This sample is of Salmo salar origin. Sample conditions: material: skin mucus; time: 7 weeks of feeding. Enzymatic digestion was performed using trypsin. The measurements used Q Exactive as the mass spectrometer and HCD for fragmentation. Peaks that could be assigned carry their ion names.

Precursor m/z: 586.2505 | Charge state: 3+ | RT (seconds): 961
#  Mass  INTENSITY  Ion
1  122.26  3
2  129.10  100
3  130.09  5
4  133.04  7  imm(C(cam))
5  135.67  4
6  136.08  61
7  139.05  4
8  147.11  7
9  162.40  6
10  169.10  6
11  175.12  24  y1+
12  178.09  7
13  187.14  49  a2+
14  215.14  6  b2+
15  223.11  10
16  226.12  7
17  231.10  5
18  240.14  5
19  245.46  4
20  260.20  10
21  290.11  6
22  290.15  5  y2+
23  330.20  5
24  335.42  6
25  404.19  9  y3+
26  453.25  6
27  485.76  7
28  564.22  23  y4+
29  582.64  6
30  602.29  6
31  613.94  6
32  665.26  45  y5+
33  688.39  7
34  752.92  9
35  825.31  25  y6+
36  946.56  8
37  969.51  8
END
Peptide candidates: {"TLKVDC(cam)NTC(cam)TC(cam)NDR": 0.99}
Theoretical neutral mass: 1755.7338 Da
Precursor mass error: -2.4 ppm
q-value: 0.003
Protein match: Mucin-5AC (LOC106562293, A0ABM3CII3)
Protein's organism: Salmo salar